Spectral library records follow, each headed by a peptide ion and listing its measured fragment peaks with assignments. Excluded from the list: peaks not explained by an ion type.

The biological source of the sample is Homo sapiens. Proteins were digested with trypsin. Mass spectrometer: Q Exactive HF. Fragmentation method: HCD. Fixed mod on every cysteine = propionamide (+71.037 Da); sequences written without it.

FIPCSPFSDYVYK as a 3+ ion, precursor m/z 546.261
120.081 999 immonium F
129.102 274 y1-H2O+
130.085 145 y1-NH3+
136.075 382 immonium Y
147.113 245 y1+
217.133 130 int(PF-CO)
233.164 521 a2+
244.111 187 int(PC-CO)
245.130 28 int(PF)
261.159 114 b2+
263.138 29 int(YV)
272.106 170 int(PC)
310.176 255 y2+
359.138 171 int(PCS)
366.130 139 int(SDY)
409.245 45 y3+
447.189 57 int(PFSD)
465.197 62 int(SDYV)
572.310 64 y4+
610.249 58 int(PFSDY)
774.363 287 y6+
921.440 55 y7+
1018.483 62 y8+
1105.522 68 y9+
How sure: firm, 99%

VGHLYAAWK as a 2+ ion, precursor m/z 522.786
84.081 411 immonium K-NH3
86.097 37 immonium L/I
101.107 20 immonium K
110.071 999 immonium H
129.102 453 a2+
130.086 434 y1-NH3+
136.075 35 immonium Y
147.112 619 y1+
157.097 42 b2+
159.091 796 immonium W
167.092 93 int(GH-CO)
195.087 347 int(GH)
207.112 11 int(YA-CO)
223.155 154 int(HL-CO)
230.128 28 int(AW-CO)
235.107 42 int(YA)
249.159 19 int(LY-CO)
251.149 191 int(HL)
258.123 49 int(AW)
266.160 48 a3+
276.145 80 b3-H2O+
277.153 47 int(LY)
294.155 576 b3+
306.144 99 int(YAA)
308.171 142 int(GHL)
315.180 43 y2-H2O+
316.163 76 y2-NH3+
329.159 15 int(AAW)
333.191 342 y2+
348.191 92 int(LYA)
379.244 92 a4+
404.227 125 y3+
407.239 104 b4+
414.211 27 int(HLY)
419.227 60 int(LYAA)
444.738 378 y7++
471.232 28 int(GHLY)
473.249 235 y8++
475.265 129 y4+
485.249 35 int(HLYA)
492.221 36 int(YAAW)
513.776 16 parent-H2O++
570.303 47 b5+
638.327 258 y5+
641.339 79 b6+
684.378 41 a7+
694.358 17 b7-H2O+
712.374 119 b7+
751.410 239 y6+
888.465 11 y7+
945.484 12 y8+
946.487 12 y8+ isotope
How sure: firm, 99%

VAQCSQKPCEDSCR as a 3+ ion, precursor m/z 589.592
143.117 208 a2+
171.112 145 b2+
175.118 111 y1+
200.102 46 int(AQ)
216.098 43 int(SQ)
257.162 25 int(QK)
267.107 23 y4-H2O++
299.171 50 b3+
303.112 25 int(QC)
349.165 53 y2+
372.133 30 int(QCS-H2O)
390.143 47 int(QCS)
436.196 143 y3+
476.186 145 y7++
540.232 108 y8++
551.225 124 y4+
595.752 87 y9-NH3++
647.780 147 y10++
680.269 54 y5+
734.804 292 y11++
735.302 306 y11++ isotope
790.320 135 y12-NH3++
834.348 54 y13++
834.855 87 y13++ isotope
854.314 126 y6+
951.362 999 y7+
1079.450 72 y8+
1294.570 35 y10+
How sure: firm, 99%

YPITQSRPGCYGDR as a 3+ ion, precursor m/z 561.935
136.075 333 immonium Y
158.091 15 y1-NH3+
175.119 264 y1+
233.128 115 a2+
261.122 95 b2+
374.210 21 b3+
419.681 15 y7++
473.244 18 int(TQSR)
507.580 134 y13+++
541.242 87 y9++
596.764 19 y10-NH3++
605.272 148 y10++
647.288 16 y11-NH3++
655.797 999 y11++
712.339 531 y12++
752.355 22 y13-NH3++
760.864 300 y13++
838.348 156 y7+
1064.463 49 y9-NH3+
How sure: firm, 99%